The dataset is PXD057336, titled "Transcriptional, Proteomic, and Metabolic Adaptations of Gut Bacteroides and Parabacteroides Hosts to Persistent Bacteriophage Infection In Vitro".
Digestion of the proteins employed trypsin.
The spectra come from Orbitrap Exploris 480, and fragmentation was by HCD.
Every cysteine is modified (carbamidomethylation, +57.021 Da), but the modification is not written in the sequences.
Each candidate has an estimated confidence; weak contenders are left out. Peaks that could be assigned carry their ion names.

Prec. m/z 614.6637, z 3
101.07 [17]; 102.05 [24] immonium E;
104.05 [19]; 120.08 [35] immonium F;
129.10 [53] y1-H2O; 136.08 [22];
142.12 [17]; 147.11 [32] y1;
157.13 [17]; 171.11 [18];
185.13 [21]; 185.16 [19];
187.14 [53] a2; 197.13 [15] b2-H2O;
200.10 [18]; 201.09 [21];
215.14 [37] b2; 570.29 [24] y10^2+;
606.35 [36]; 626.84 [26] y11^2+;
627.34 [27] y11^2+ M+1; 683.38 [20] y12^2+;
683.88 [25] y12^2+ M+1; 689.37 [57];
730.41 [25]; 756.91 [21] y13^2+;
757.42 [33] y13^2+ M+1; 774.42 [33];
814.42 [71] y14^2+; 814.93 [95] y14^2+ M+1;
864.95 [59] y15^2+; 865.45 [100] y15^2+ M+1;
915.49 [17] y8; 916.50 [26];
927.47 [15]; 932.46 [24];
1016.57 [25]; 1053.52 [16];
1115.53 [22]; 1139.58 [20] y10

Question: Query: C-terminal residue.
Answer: It is lysine (K).

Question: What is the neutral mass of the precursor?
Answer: Evaluating 3 × (m/z − 1.00728) gives 1840.969 Da.

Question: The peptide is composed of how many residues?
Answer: It contains 16 residues.

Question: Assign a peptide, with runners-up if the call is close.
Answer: ITDFILSHIERPSGEK (almost certain, 99%)

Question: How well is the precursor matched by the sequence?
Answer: Computed m/z 614.6634, giving +0.5 ppm error.

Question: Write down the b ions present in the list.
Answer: b2.

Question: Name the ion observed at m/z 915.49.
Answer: At m/z 915.49 the ion is y8, which denotes the last 8 residues (IERPSGEK), charge 1+.

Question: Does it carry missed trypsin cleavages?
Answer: No missed sites.